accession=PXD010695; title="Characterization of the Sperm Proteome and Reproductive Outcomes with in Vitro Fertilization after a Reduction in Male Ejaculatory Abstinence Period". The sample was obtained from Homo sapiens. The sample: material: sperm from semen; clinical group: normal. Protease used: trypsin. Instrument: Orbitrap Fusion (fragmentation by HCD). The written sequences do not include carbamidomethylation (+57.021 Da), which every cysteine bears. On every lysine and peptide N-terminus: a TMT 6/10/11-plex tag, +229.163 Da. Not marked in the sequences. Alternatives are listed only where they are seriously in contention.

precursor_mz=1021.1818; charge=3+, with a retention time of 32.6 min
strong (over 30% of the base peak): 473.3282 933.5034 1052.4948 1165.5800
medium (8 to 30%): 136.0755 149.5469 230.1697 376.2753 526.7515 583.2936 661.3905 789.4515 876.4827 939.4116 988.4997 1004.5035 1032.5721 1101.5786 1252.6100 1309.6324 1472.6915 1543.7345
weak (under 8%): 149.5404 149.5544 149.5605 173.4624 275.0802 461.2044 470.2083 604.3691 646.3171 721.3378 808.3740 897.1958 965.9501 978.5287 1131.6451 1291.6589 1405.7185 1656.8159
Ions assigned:
ion	m/z
y(1)	376.2753
y(2)	473.3282
y(3)	604.3691
y(4)	661.3905
y(5)	789.4515
y(6)	876.4827
y(7)	933.5034
y(8)	1032.5721
y(9)	1131.6451
y(10)	1291.6589
y(11)	1405.7185
b(4)	721.3378
b(5)	808.3740
b(6)	939.4116
b(7)	1052.4948
b(8)	1165.5800
b(9)	1252.6100
b(10)	1309.6324
b(11)	1472.6915
b(12)	1543.7345
b(13)	1656.8159
b(7)-CH4SO	988.4997
b(8)-CH4SO	1101.5786
NC internal	275.0802
ESML internal	461.2044
Imm-Y	136.0755
tag ion	230.1697
Peptide call: SQM(ox)ESMLISGYALNCVVGSQGMPK [high]
PTMs: oxidation on M3
Elemental formula: C124[13C]8H219N31[15N]2O41S4
Calculated mass: 3060.5158 Da
Precursor mass error: +2.5 ppm
Intensity explained: 81%
Backbone bonds with an ion: 20 of 23
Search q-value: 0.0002
Species: Homo sapiens